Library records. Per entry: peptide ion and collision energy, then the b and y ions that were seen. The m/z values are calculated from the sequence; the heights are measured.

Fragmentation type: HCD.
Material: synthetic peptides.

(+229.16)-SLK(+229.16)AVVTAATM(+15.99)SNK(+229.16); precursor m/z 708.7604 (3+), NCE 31
{650.424, 100} (b9 2+)
{528.863, 87} (b6 2+)
{614.905, 80} (b8 2+)
{479.328, 73} (b5 2+)
{579.387, 63} (b7 2+)
{700.948, 60} (b10 2+)
{577.351, 50} (y3)
{825.434, 33} (y5)
{376.276, 20} (y1)
{490.319, 20} (y2)
{724.386, 20} (y4)
{896.471, 20} (y6)
{1068.556, 20} (y8)
{429.794, 17} (b4 2+)
{967.508, 13} (y7)
{1167.624, 13} (y9)
{413.221, 10} (y5 2+)
{430.286, 10} (b2)
{774.465, 10} (b11 2+)
{875.003, 10} (b13 2+)
{957.650, 10} (b5)
{1056.718, 10} (b6)
{1299.840, 10} (b9)
{362.697, 7} (y4 2+)
{394.276, 7} (b3 2+)
{817.981, 7} (b12 2+)
{904.539, 7} (y13 2+)
{1157.766, 7} (b7)
{1228.803, 7} (b8)
{1400.888, 3} (b10)

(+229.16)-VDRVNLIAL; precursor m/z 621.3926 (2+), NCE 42
{407.243, 100} (b5 2+)
{463.785, 81} (b6 2+)
{520.327, 58} (b7 2+)
{444.266, 30} (b2)
{203.139, 27} (y2)
{132.102, 25} (y1)
{555.845, 21} (b8 2+)
{926.562, 19} (b6)
{798.520, 16} (y7)
{813.478, 16} (b5)
{329.239, 14} (b1)
{913.547, 5} (y8)
{1039.646, 5} (b7)
{350.221, 4} (b4 2+)
{600.367, 4} (b3)
{699.435, 2} (b4)
{316.223, 1} (y3)
{1110.683, 1} (b8)

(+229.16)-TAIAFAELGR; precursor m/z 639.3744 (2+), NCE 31
{345.224, 100} (y3)
{933.524, 59} (b7)
{586.376, 45} (b4)
{331.218, 44} (b1)
{515.339, 43} (b3)
{402.255, 42} (b2)
{175.119, 41} (y1)
{763.410, 36} (y7)
{733.445, 27} (b5)
{947.531, 26} (y9)
{804.482, 24} (b6)
{692.373, 15} (y6)
{876.494, 15} (y8)
{545.304, 10} (y5)
{1103.630, 10} (b9)
{1046.608, 9} (b8)
{232.140, 8} (y2)
{474.267, 5} (y4)

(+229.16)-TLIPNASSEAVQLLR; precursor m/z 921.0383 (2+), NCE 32
{1284.691, 100} (y12)
{557.386, 96} (b3)
{444.302, 60} (b2)
{331.218, 19} (b1)
{1397.775, 10} (y13)
{175.119, 9} (y1)
{699.451, 7} (y6)
{1510.859, 7} (y14)
{1002.558, 4} (y9)
{1073.595, 4} (y10)
{642.849, 3} (y12 2+)
{839.519, 3} (b6)
{1142.625, 3} (b9)
{1187.638, 3} (y11)
{1213.663, 3} (b10)
{1312.731, 3} (b11)
{401.287, 2} (y3)
{768.482, 2} (b5)
{915.526, 2} (y8)
{926.551, 2} (b7)
{1440.790, 2} (b12)
{1666.958, 2} (b14)
{288.203, 1} (y2)
{828.494, 1} (y7)
{1013.583, 1} (b8)
{1553.874, 1} (b13)

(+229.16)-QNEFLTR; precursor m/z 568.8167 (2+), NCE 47
{601.314, 100} (b3)
{175.119, 93} (y1)
{472.272, 56} (b2)
{358.229, 38} (b1)
{748.383, 29} (b4)
{536.319, 21} (y4)
{276.167, 16} (y2)
{389.251, 9} (y3)
{779.405, 6} (y6)
{665.362, 5} (y5)
{861.467, 3} (b5)
{390.206, 2} (y6 2+)

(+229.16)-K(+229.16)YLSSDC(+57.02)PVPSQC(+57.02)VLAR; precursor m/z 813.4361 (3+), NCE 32
{930.483, 100} (y8)
{656.852, 85} (b7 2+)
{576.837, 82} (b6 2+)
{754.913, 70} (b9 2+)
{465.745, 26} (y8 2+)
{705.379, 21} (b8 2+)
{1126.604, 19} (y10)
{432.291, 14} (b3 2+)
{475.807, 9} (b4 2+)
{833.430, 8} (y7)
{1286.634, 8} (y11)
{519.323, 6} (b5 2+)
{746.398, 6} (y6)
{1152.667, 6} (b6)
{1312.697, 6} (b7)
{175.119, 5} (y1)
{375.749, 5} (b2 2+)
{1029.551, 5} (y9)
{563.805, 4} (y10 2+)
{587.428, 4} (b1)
{618.339, 4} (y5)
{246.156, 3} (y2)
{359.240, 3} (y3)
{1508.818, 3} (b9)
{294.218, 2} (b1 2+)
{458.309, 2} (y4)
{750.491, 2} (b2)
{863.576, 2} (b3)
{950.608, 2} (b4)
{1132.595, 2} (b16 2+)
{803.439, 1} (b10 2+)
{846.955, 1} (b11 2+)
{1040.534, 1} (b14 2+)
{1488.693, 1} (y13)
{1575.725, 1} (y14)

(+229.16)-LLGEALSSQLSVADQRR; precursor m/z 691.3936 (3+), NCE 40
{713.440, 100} (b5)
{642.402, 71} (b4)
{230.143, 69} (y3 2+)
{175.119, 52} (y1)
{343.254, 33} (b1)
{826.524, 33} (b6)
{459.279, 26} (y3)
{456.338, 19} (b2)
{913.556, 15} (b7)
{513.360, 14} (b3)
{865.463, 11} (y16 2+)
{416.225, 8} (y7 2+)
{808.921, 8} (y15 2+)
{715.889, 7} (y13 2+)
{831.443, 6} (y7)
{949.531, 6} (b16 2+)
{1000.588, 6} (b8)
{1128.646, 6} (b9)
{472.767, 5} (y8 2+)
{580.313, 4} (y10 2+)
{623.829, 4} (y11 2+)
{645.343, 4} (y5)
{287.656, 3} (y4 2+)
{323.175, 3} (y5 2+)
{372.709, 3} (y6 2+)
{574.306, 3} (y4)
{680.371, 3} (y12 2+)
{944.527, 3} (y8)
{331.220, 2} (y2)
{536.797, 2} (y9 2+)
{744.411, 2} (y6)
{780.410, 2} (y14 2+)
{1241.730, 2} (b10)
{166.114, 1} (y2 2+)
{1159.618, 1} (y10)
{1246.650, 1} (y11)
{1328.762, 1} (b11)
{1613.895, 1} (b14)

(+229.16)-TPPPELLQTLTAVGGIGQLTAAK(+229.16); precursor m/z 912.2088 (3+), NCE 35
{864.503, 100} (b6)
{917.562, 94} (y7)
{1144.689, 83} (y10)
{376.276, 82} (y1)
{977.587, 79} (b7)
{619.398, 77} (y4)
{751.419, 69} (b5)
{447.313, 49} (y2)
{518.350, 48} (y3)
{331.218, 36} (b1)
{732.482, 34} (y5)
{1087.667, 33} (y9)
{1105.646, 31} (b8)
{1243.757, 30} (y11)
{860.540, 23} (y6)
{1030.646, 17} (y8)
{1415.842, 15} (y13)
{1314.794, 14} (y12)

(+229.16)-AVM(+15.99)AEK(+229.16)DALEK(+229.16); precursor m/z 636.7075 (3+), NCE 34
{610.341, 100} (b7 2+)
{689.440, 100} (y4)
{301.207, 67} (b1)
{376.276, 67} (y1)
{400.276, 33} (b2)
{581.366, 33} (y6 2+)
{681.406, 33} (y8 2+)
{804.466, 33} (y5)

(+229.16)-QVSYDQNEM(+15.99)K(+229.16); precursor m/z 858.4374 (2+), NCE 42
{358.229, 100} (b1)
{457.297, 37} (b2)
{822.419, 32} (b5)
{376.276, 27} (y1)
{544.329, 26} (b3)
{1064.521, 8} (b7)
{707.393, 7} (b4)
{950.478, 7} (b6)
{1193.564, 5} (b8)
{523.311, 2} (y2)

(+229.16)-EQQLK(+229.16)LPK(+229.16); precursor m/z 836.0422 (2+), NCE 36
{473.328, 100} (y2)
{1085.672, 62} (b5)
{1198.756, 55} (b6)
{599.882, 28} (b6 2+)
{376.276, 27} (y1)
{359.213, 24} (b1)
{615.330, 24} (b3)
{656.939, 24} (y7 2+)
{586.413, 23} (y3)
{728.414, 21} (b4)
{943.670, 17} (y4)
{487.271, 15} (b2)
{543.340, 15} (b5 2+)
{1312.872, 10} (y7)
{1056.755, 9} (y5)
{592.910, 8} (y6 2+)
{1184.813, 7} (y6)
{472.339, 6} (y4 2+)
{528.881, 4} (y5 2+)

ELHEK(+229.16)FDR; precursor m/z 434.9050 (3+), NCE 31
{462.261, 100} (y5 2+)
{530.790, 74} (y6 2+)
{397.740, 44} (y4 2+)
{175.119, 37} (y1)
{437.214, 14} (y3)
{380.193, 7} (b3)
{290.146, 5} (y2)
{564.798, 5} (b7 2+)
{587.333, 2} (y7 2+)